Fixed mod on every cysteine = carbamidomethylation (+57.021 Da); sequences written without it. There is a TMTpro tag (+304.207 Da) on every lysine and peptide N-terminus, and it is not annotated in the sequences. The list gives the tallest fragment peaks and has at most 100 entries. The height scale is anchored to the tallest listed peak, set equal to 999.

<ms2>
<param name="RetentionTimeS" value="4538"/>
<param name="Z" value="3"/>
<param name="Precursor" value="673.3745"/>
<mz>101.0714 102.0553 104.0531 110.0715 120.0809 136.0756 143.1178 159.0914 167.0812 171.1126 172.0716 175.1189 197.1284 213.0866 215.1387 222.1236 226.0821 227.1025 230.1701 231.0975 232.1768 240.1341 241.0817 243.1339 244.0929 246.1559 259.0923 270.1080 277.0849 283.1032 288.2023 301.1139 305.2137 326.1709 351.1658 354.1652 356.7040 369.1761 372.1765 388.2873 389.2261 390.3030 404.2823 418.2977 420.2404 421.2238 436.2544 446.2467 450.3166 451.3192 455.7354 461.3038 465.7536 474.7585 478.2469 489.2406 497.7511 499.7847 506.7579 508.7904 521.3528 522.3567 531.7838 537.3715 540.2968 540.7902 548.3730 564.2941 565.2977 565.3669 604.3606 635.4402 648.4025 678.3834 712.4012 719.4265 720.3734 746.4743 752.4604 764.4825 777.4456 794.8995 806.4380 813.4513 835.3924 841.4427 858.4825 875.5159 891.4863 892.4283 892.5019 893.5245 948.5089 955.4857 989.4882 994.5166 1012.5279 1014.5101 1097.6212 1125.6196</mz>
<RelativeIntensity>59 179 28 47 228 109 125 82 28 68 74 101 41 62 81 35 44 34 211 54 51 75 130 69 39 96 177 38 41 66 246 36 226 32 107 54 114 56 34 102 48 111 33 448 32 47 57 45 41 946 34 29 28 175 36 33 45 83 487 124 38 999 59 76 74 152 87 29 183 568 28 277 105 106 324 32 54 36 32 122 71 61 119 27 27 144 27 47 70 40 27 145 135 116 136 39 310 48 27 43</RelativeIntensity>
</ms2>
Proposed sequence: LFM(ox)ENGIEELAK
How sure: 99%
Could also be: none in contention
PTMs: oxidation on M3; Elemental formula: C78[13C]14H150N16[15N]4O27S; Monoisotopic mass: 2017.1051 Da; Mass error: -1.7 ppm; Order not fixed by the main ion series: G6-I7
Peak annotations:
| m/z | ion |
|---|---|
| 102.0553 | immonium E |
| 104.0531 | immonium M |
| 120.0809 | immonium F |
| 143.1178 | internal GI-CO |
| 171.1126 | internal GI |
| 172.0716 | internal NG |
| 215.1387 | internal IE-CO |
| 226.0821 | internal EN-H2O |
| 231.0975 | internal EE-CO |
| 241.0817 | internal EE-H2O |
| 243.1339 | internal IE |
| 244.0929 | internal EN |
| 259.0923 | internal EE |
| 277.0849 | internal M(ox)E |
| 283.1032 | internal ENG-H2O |
| 301.1139 | internal ENG |
| 305.2137 | tag ion |
| 354.1652 | internal IEE-H2O |
| 372.1765 | internal IEE |
| 390.3030 | a1 |
| 418.2977 | b1 |
| 451.3192 | y1 |
| 522.3567 | y2 |
| 537.3715 | a2 |
| 565.3669 | b2 |
| 635.4402 | y3 |
| 648.4025 | b3-CH4SO |
| 712.4012 | b3 |
| 746.4743 | y4-H2O |
| 764.4825 | y4 |
| 777.4456 | b4-CH4SO |
| 813.4513 | a4 |
| 841.4427 | b4 |
| 875.5159 | y5-H2O |
| 891.4863 | b5-CH4SO |
| 893.5245 | y5 |
| 948.5089 | b6-CH4SO |
| 955.4857 | b5 |

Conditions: The sample is from Arabidopsis thaliana. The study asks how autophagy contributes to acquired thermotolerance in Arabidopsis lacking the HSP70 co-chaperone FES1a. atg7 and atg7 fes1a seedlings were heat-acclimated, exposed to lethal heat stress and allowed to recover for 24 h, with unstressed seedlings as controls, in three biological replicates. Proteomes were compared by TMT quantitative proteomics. Conditions of this sample: material: seedlings; medium: MS solid medium. enzyme=trypsin. Fragmentation by HCD; spectra measured on Q Exactive HF.